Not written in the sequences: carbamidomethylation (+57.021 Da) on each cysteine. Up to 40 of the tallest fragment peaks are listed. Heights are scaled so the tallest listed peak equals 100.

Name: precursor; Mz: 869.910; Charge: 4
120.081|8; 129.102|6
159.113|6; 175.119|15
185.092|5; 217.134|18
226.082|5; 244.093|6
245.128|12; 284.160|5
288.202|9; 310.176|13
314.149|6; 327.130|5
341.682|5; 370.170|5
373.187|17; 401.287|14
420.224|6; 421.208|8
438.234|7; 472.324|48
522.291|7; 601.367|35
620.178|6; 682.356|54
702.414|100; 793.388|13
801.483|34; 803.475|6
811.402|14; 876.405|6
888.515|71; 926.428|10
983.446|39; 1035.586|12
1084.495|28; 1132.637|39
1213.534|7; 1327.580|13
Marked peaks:
682.356: y5
983.446: y8
1084.495: y9
373.187: internal-PFQ
811.402: y6
1327.580: y11
793.388: y6-H2O
310.176: y2
926.428: y7
120.081: imm F
421.208: y3-NH3
1213.534: y10
438.234: y3
129.102: y1-H2O
420.224: y3-H2O
341.682: y5 2+
Possible identities:
- SANCDPFSVTEALIRTCLLNETGDEPFQYK at M+1 [high]
PTMs: only the fixed ones | Molecular formula: C150H231N39O52S2 | Cleavages seen: 9 of 29 | Order taken from the database: S1-L19, P26-F27, Y29-K30

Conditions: Organism of origin: Homo sapiens. Which fragmentation method? HCD.